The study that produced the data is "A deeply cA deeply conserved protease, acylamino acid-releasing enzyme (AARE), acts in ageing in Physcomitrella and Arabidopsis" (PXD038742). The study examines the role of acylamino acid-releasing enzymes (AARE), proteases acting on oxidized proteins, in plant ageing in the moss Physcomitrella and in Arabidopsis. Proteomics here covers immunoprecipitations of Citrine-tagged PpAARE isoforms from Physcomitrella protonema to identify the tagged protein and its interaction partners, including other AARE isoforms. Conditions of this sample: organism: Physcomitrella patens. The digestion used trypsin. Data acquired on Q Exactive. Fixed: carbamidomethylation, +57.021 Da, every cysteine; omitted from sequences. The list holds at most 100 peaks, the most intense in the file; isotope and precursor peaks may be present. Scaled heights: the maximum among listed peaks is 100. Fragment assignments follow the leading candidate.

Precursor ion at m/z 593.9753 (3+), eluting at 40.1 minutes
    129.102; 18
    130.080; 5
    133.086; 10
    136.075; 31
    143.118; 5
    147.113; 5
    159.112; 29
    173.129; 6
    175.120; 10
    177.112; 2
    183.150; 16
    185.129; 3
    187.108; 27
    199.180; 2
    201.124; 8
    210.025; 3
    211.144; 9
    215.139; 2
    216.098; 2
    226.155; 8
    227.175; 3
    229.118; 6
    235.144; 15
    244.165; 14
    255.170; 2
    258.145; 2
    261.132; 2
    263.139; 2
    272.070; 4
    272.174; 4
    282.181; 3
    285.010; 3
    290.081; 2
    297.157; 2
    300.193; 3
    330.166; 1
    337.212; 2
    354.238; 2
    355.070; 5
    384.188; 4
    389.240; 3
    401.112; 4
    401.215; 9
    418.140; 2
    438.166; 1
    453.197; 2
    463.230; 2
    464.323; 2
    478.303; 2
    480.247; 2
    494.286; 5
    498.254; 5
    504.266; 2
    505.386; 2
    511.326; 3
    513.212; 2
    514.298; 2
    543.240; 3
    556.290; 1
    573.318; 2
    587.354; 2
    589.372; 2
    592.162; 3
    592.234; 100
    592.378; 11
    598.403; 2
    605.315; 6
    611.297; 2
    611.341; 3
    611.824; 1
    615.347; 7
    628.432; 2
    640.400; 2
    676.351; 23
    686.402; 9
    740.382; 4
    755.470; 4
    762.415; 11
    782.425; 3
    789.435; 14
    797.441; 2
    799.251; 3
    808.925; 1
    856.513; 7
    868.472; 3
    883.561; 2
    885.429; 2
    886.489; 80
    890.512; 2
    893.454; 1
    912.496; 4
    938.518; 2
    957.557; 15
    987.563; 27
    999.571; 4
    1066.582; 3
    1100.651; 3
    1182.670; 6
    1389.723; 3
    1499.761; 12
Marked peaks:
175.12 → y1
401.22 → y3
514.30 → y4
615.35 → y5
762.42 → y6
890.51 → y7
987.56 → y8
494.29 → y8^2
1100.65 → y9
1389.72 → y11
808.93 → y13^2
263.14 → b2
384.19 → y3-NH3
1499.76 → y12-H2O
235.14 → a2
418.14 → int. QCE
587.35 → int. PKFTI
136.08 → immonium Y
Likeliest peptide: YVQCELPKFTIPER, almost certain, 99%
Backbone bonds with an ion: 11 of 13
Likely interfering peptide: SVLPIATDLEK/2 at m/z 593.34, with y1 147.11, b2 187.11, b3 300.19, y3 389.24, y4 504.27, y5 605.32, y6 676.35, y7 789.44, b8 797.44, y8 886.49, y9 999.57